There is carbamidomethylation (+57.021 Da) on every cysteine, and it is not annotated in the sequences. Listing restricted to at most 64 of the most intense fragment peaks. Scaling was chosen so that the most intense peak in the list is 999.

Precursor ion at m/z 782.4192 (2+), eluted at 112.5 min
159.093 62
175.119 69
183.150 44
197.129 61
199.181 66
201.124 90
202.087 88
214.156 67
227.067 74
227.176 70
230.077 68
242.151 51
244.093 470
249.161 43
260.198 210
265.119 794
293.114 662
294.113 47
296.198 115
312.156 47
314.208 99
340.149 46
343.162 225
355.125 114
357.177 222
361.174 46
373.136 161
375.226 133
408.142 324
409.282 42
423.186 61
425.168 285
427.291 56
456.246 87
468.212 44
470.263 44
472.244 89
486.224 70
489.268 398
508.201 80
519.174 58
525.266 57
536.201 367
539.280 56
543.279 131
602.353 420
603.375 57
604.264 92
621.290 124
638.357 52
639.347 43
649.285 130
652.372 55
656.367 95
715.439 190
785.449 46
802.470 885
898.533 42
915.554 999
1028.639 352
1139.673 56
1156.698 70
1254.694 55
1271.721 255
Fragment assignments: {"y2 +LK": 260.198, "y3 +D": 375.226, "y4 +N": 489.268, "y5 +I": 602.353, "y6 +I": 715.439, "y7 +S": 802.470, "y8 +I": 915.554, "y9 +I": 1028.639, "y10 +Q": 1156.698, "y11 +D": 1271.721, "b2 +YE": 293.114, "b3 +D": 408.142, "b4 +Q": 536.201, "b5 +I": 649.285, "y4-NH3": 472.244, "y7-NH3": 785.449, "y8-NH3": 898.533, "y10-NH3": 1139.673, "y11-NH3": 1254.694, "b4-NH3": 519.174, "a2": 265.119, "a5": 621.290, "internal II-CO": 199.181, "internal IS": 201.124, "internal QI-CO": 214.156, "internal II": 227.176, "internal ND": 230.077, "internal QI": 242.151, "internal DQ": 244.093, "internal IIS-H2O": 296.198, "internal IIS": 314.208, "internal IND": 343.162, "internal EDQ-H2O": 355.125, "internal DQI": 357.177, "internal EDQ": 373.136, "internal IISI": 427.291, "internal IIND": 456.246, "internal DQII": 470.263, "internal EDQI": 486.224}
Sequences that fit: {"YEDQIISIINDLK": "99%"}
PTMs: none
Mass error: +3.0 ppm
Explained intensity: 83%
Bond coverage: 10 of 12
Precursor neutral mass: 1562.824 Da
Residues whose order the peaks leave open: Y1-E2, L12-K13

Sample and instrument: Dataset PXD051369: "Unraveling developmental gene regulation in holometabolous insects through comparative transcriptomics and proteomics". The sample was taken from Bombyx mori. The sample: material: whole animal; time: pupa, day 3 post-pupation; stage: pupa. The digest was prepared with trypsin. Spectra were acquired by HCD fragmentation; the instrument was Orbitrap Exploris 480.